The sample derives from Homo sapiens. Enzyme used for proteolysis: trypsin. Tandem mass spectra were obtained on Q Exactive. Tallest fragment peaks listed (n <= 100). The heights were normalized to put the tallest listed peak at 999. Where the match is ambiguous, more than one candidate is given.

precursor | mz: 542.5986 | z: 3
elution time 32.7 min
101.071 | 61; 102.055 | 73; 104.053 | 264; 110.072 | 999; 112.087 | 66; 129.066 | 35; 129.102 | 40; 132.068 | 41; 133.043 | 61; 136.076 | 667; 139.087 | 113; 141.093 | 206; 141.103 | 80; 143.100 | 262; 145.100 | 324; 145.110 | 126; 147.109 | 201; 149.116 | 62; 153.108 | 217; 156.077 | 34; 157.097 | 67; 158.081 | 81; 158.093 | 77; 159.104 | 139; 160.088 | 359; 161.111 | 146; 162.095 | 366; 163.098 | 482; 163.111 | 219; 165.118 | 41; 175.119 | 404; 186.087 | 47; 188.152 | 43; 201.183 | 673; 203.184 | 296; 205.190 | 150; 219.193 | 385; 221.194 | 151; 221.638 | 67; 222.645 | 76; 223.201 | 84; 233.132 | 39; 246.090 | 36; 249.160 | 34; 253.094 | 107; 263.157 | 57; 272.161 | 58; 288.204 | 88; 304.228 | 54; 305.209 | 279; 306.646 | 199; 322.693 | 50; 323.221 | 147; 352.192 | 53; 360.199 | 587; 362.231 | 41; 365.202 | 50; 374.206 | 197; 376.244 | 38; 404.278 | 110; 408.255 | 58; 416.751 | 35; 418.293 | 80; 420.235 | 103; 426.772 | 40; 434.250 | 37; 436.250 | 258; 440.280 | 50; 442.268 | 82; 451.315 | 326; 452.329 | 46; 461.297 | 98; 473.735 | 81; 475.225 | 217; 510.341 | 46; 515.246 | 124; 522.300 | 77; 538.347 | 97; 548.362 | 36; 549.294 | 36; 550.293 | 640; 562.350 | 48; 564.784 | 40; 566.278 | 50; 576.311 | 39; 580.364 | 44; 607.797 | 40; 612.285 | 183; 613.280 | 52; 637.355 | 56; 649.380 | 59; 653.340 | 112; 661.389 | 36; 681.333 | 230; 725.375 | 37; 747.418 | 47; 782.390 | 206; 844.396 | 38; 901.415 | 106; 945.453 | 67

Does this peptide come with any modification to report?
Yes, as follows: an iTRAQ 8-plex tag on the N-terminus.

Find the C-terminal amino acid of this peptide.
Arginine, i.e. R.

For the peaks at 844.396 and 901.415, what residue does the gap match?
Gap 57.019: glycine (G), residue mass 57.021.

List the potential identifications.
(itraq8)-MNMYGLHDGQR - confident, 99%

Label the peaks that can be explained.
{"H immonium": 110.072, "Y immonium": 136.076, "b2": 550.293, "y3": 360.199, "y1": 175.119, "M immonium": 104.053, "b1": 436.250, "b3": 681.333, "y4": 475.225, "y7": 782.390, "y5^2+": 306.646, "y5": 612.285, "a3": 653.340, "b5": 901.415, "a2": 522.300, "y1-17": 158.093, "y8": 945.453, "R-17 immonium": 112.087, "Q immonium": 101.071, "a1": 408.255, "b4": 844.396, "y6": 725.375}

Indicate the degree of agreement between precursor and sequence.
Compared with the calculated m/z (542.5992), the error amounts to -1.1 ppm.